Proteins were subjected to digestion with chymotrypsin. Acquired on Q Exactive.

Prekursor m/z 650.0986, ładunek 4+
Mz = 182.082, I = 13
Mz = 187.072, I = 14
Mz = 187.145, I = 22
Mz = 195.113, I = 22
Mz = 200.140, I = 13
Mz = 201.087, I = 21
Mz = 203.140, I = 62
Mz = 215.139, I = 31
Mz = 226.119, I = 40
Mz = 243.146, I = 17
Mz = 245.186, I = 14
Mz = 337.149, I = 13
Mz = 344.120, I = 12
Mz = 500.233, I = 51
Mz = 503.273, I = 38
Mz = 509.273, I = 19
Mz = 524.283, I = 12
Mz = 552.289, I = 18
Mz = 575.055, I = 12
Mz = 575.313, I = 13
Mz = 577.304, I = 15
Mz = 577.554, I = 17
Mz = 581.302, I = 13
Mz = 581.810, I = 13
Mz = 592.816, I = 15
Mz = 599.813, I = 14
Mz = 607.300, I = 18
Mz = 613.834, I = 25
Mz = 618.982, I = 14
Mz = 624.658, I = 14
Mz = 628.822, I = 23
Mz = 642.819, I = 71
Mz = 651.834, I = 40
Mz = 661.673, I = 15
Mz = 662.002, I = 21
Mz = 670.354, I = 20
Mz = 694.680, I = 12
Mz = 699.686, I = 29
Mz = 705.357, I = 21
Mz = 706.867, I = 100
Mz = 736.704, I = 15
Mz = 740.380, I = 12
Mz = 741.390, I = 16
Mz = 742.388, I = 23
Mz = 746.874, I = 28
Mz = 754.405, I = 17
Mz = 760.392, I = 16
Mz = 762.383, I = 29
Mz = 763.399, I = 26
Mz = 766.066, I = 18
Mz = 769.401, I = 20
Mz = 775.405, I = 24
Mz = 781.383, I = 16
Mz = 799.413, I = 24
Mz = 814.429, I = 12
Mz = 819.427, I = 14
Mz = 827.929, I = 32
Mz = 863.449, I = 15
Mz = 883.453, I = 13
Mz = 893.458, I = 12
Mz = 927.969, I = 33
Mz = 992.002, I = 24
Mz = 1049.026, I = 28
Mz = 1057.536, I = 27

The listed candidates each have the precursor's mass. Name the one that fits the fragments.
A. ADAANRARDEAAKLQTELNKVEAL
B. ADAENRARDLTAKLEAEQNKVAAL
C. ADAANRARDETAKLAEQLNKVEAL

Option: B; peptide: ADAENRARDLTAKLEAEQNKVAAL. b and y ion matches: 2 for A, 19 for B and 3 for C.

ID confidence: very high, 99%
Annotation:
| m/z | ion |
|---|---|
| 187.072 | b2 |
| 187.145 | int LT-CO |
| 200.140 | int AK |
| 201.087 | int AE |
| 203.140 | y2 |
| 215.139 | int LT |
| 243.146 | int NK |
| 500.233 | b9++ |
| 509.273 | b14+++ |
| 552.289 | b15+++ |
| 607.300 | b11++ |
| 618.982 | b17+++ |
| 642.819 | b12++ |
| 661.673 | b18+++ |
| 662.002 | b18+++ 13C |
| 699.686 | b19+++ |
| 706.867 | b13++ |
| 742.388 | b20+++ |
| 754.405 | b14-H2O++ |
| 763.399 | b14++ |
| 775.405 | b21+++ |
| 819.427 | b15-NH3++ |
| 827.929 | b15++ |
| 863.449 | b16++ |
| 927.969 | b17++ |
| 992.002 | b18++ |
| 1049.026 | b19++ |